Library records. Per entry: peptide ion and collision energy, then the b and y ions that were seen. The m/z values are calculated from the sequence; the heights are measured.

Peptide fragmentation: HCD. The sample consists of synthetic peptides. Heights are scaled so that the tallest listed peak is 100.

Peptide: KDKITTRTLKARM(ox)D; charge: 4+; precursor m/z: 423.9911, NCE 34
    134.045 : 10 y1
    244.129 : 39 b2
    254.613 : 4 y4++
    281.080 : 3 y2
    318.660 : 5 y5++
    353.217 : 1 b9+++
    369.869 : 2 y9+++
    372.224 : 11 b3
    395.915 : 2 b10+++
    403.552 : 6 y10+++
    419.594 : 4 b11+++
    437.181 : 8 y3
    441.247 : 7 y11+++
    483.945 : 44 y12+++
    485.308 : 3 b4
    503.777 : 4 y8++
    508.218 : 44 y4
    522.287 : 85 y13+++
    529.322 : 13 b9++
    554.301 : 22 y9++
    593.369 : 2 b10++
    604.824 : 100 y10++
    636.313 : 8 y5
    661.366 : 74 y11++

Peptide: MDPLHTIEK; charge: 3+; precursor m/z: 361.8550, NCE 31
    147.113 : 96 y1
    247.075 : 27 b2
    276.155 : 40 y2
    314.177 : 34 y5++
    370.719 : 16 y6++
    389.239 : 29 y3
    419.245 : 61 y7++
    476.759 : 18 y8++
    490.287 : 61 y4
    627.346 : 100 y5
    740.430 : 45 y6
    837.483 : 3 y7

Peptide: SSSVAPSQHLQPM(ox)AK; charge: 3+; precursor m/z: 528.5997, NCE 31
    147.113 : 7 y1
    175.071 : 17 b2
    218.150 : 5 y2
    262.103 : 4 b3
    361.172 : 3 b4
    462.238 : 26 y4
    528.269 : 27 y9++
    576.795 : 100 y10++
    590.297 : 5 y5
    612.314 : 76 y11++
    661.848 : 11 y12++
    703.381 : 8 y6
    705.364 : 20 y13++
    840.440 : 11 y7
    1152.583 : 5 y10

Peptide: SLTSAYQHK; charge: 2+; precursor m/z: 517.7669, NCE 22
    147.113 : 19 y1
    201.123 : 62 b2
    284.172 : 13 y2
    302.171 : 18 b3
    389.203 : 9 b4
    417.709 : 94 y7++
    474.251 : 11 y8++
    575.294 : 17 y4
    646.331 : 19 y5
    733.363 : 45 y6
    834.410 : 100 y7
    888.421 : 7 b8